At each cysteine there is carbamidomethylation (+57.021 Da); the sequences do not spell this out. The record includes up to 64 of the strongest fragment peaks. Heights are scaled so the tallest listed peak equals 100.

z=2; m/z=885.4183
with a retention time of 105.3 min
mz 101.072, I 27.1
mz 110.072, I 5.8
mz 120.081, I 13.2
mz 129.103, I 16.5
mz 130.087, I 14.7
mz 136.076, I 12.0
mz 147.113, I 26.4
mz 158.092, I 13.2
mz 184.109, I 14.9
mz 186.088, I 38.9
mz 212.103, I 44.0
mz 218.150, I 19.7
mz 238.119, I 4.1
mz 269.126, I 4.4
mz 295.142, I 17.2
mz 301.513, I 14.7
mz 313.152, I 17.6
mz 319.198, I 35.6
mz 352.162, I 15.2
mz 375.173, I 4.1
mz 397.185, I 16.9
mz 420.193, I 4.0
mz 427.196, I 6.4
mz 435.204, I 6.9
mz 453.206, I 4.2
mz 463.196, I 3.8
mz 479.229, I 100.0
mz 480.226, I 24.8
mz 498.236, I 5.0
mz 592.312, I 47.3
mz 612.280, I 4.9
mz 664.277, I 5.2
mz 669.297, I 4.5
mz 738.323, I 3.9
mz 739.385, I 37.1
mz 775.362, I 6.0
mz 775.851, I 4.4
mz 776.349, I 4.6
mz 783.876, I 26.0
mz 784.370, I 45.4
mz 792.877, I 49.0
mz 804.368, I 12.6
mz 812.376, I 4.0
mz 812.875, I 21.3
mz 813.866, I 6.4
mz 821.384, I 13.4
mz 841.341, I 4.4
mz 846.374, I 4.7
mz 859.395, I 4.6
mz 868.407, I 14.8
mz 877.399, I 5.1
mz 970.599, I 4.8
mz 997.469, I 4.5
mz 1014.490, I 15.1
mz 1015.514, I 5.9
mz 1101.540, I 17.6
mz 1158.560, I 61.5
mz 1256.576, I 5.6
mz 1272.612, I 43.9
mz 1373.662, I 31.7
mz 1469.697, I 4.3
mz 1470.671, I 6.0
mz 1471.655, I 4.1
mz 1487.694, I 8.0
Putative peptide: NAGPGTNGSQFFICTAK
Reliability: high
Lower-ranked matches: NAPGGTNGSQFFICTAK [very low]
These differ by one swap of neighbours.
Formula: C76H116N22O25S | Monoisotopic mass: 1768.8203 Da | Precursor mass error: +1.0 ppm | Share of listed intensity explained: 76% | Bonds covered: 11 of 16 | Precursor neutral mass: 1768.822 Da | Residues whose order the peaks leave open: N1-A2, G3-G5, S9-F11
Fragment assignments for the first candidate:
147.113 → y1
218.150 → y2
319.198 → y3
479.229 → y4
592.312 → y5
739.385 → y6
1101.540 → y9
1158.560 → y10
1272.612 → y11
1373.662 → y12
792.877 → y15++
186.088 → b2
397.185 → b5
498.236 → b6
612.280 → b7
669.297 → b8
129.103 → y1-H2O
130.087 → y1-NH3
997.469 → y8-NH3
783.876 → y15-H2O++
784.370 → y15-NH3++
480.226 → b6-H2O
738.323 → b9-H2O
158.092 → a2
212.103 → internal-GPG
295.142 → internal-FF
313.152 → internal-GPGT
375.173 → internal-ICT
427.196 → internal-PGTNG
101.072 → Imm-Q
120.081 → Imm-F

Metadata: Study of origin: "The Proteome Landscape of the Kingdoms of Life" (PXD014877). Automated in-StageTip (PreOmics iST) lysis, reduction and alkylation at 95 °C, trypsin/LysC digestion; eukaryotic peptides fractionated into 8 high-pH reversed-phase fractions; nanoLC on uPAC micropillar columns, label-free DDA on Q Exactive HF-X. enzyme=trypsin. The data were collected using HCD fragmentation.